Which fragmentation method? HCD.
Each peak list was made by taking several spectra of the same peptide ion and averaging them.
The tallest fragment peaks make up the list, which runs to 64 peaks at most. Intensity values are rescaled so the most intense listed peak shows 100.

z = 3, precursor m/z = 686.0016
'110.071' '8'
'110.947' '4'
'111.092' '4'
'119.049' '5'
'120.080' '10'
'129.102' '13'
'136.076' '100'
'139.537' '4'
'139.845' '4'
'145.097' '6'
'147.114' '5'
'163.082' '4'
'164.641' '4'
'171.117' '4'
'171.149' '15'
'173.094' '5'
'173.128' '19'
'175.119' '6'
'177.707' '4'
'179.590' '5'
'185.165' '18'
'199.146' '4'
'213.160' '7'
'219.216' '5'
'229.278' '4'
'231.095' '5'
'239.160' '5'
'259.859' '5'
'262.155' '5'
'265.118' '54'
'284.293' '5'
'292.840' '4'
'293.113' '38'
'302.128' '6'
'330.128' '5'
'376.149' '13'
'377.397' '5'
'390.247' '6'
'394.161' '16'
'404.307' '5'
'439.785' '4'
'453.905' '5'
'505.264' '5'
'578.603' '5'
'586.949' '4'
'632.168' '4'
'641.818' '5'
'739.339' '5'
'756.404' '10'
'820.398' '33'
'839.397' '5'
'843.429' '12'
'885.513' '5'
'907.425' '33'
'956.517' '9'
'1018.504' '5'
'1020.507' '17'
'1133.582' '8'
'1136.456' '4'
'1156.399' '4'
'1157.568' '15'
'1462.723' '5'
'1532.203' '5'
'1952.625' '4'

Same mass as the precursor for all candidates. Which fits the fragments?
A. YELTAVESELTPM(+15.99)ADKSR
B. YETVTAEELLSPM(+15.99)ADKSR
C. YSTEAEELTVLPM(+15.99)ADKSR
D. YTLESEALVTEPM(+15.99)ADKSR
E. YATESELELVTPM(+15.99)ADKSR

Chosen: B (YETVTAEELLSPM(+15.99)ADKSR).

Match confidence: near certain
Fragment annotation: 175.119: y1 | 262.155: y2 | 390.247: y3 | 505.264: y4 | 820.398: y7 | 907.425: y8 | 1020.507: y9 | 1133.582: y10 | 1462.723: y13 | 293.113: b2 | 394.161: b3 | 756.404: y7-CH4SO | 843.429: y8-CH4SO | 956.517: y9-CH4SO | 376.149: b3-H2O | 265.118: a2 | 145.097: int TA-CO | 173.094: int TA | 231.095: int ET | 330.128: int AEE | 136.076: immonium Y